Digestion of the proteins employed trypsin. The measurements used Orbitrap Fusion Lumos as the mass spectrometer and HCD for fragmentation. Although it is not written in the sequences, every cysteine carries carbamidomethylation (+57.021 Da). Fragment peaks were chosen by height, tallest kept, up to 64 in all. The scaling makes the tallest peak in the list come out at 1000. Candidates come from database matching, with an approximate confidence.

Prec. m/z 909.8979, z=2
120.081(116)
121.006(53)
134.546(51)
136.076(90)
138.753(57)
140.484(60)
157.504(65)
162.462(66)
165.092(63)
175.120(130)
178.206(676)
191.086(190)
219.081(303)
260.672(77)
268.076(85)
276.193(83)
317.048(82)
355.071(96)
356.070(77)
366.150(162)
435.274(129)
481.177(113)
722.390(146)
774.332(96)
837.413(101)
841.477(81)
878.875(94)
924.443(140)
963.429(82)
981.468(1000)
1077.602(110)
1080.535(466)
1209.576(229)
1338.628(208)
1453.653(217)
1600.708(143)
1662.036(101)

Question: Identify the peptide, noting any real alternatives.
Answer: M[Oxidation]AFDEEVGSDSAELFR
Assignment confidence: very high
Competing matches: nothing close

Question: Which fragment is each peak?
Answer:
175.120	y1 +R
435.274	y3 +LF
722.390	y6 +SAE
837.413	y7 +D
924.443	y8 +S
981.468	y9 +G
1080.535	y10 +V
1209.576	y11 +E
1338.628	y12 +E
1453.653	y13 +D
1600.708	y14 +F
219.081	b2 +M[Oxidation]A
366.150	b3 +F
481.177	b4 +D
774.332	b7-CH4SO
191.086	a2
120.081	F immonium

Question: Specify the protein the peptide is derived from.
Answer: Myotubularin-related protein 5 (SBF1, O95248), residues 994 to 1009.